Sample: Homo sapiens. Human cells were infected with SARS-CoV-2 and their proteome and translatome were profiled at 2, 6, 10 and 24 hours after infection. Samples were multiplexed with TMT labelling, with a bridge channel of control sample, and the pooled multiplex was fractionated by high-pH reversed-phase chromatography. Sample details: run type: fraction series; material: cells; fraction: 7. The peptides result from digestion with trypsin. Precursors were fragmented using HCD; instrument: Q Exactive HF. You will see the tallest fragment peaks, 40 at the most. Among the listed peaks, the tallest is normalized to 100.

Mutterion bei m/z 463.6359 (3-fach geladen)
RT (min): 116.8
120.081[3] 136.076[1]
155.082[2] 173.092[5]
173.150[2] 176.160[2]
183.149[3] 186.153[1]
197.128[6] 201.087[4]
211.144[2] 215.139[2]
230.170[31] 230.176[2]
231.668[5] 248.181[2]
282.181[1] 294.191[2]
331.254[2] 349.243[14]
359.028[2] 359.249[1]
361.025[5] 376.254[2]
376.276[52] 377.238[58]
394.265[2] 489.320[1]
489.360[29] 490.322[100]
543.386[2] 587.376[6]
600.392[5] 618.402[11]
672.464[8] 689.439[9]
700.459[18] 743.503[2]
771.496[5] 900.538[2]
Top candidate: [TMT6plex]-FIPLAELK[TMT6plex] - very strong
Cleavages seen: 7 of 7
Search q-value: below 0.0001
Organism: Homo sapiens
Measured neutral mass: 1387.886 Da
Fragment ions: 376.276 (y1+) | 489.360 (y2+) | 618.402 (y3+) | 689.439 (y4+) | 377.238 (b1+) | 490.322 (b2+) | 587.376 (b3+) | 700.459 (b4+) | 771.496 (b5+) | 900.538 (b6+) | 359.249 (y1-NH3+) | 600.392 (y3-H2O+) | 349.243 (a1+) | 672.464 (a4+) | 743.503 (a5+) | 173.092 (AE-CO internal) | 183.149 (IP-CO internal) | 201.087 (AE internal) | 211.144 (IP internal) | 282.181 (PLA internal) | 120.081 (imm F) | 230.170 (whole tag)